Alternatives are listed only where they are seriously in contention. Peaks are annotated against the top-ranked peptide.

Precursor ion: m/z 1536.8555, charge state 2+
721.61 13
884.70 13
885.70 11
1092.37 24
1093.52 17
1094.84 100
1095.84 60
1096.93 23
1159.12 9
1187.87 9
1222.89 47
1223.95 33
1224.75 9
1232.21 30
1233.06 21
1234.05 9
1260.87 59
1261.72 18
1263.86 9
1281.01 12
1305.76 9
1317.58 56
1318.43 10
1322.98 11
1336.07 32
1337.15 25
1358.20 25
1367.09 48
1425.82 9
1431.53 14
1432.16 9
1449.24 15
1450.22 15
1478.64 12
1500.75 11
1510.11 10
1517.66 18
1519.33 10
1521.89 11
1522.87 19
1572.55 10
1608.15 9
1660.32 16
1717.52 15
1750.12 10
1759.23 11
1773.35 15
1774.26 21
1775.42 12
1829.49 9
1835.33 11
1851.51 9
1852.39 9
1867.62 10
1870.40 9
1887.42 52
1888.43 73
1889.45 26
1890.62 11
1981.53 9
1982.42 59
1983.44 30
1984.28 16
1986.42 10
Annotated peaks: 721.61 [y6] | 884.70 [y7] | 1094.84 [y9] | 1095.84 [y9 13C] | 1222.89 [y10] | 1223.95 [y10 13C] | 1336.07 [y11] | 1337.15 [y11 13C] | 1432.16 [y12-NH3] | 1449.24 [y12] | 1450.22 [y12 13C] | 1608.15 [b16-NH3] | 1773.35 [y16] | 1870.40 [y17-NH3] | 1887.42 [y17] | 1888.43 [y17 13C]
Rank 1: VLEVLGPYSIDNGGPLLLKPIYFQGLEK
Confidence: 90%
Molecular formula: C146H230N32O40
Calculated monoisotopic mass: 3071.6947 Da
Precursor mass error: +0.6 ppm
Intensity explained: 38%
Bond coverage: 8 of 27
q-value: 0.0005
Observed mass: 3071.696 Da
Order not fixed by the main ion series: V1-D11, G13-L16, P20-I21, F23-K28

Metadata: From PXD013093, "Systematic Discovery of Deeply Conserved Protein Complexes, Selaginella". Material from Selaginella moellendorffii was analysed. Experimental condition: run type: fraction series; material: green tissue; extract: native protein extract, size exclusion chromatography; fraction: SEC fraction 23. enzyme=trypsin. Instrument: Orbitrap Fusion Lumos. Fragments were measured at unit resolution, so match them within 0.5 m/z.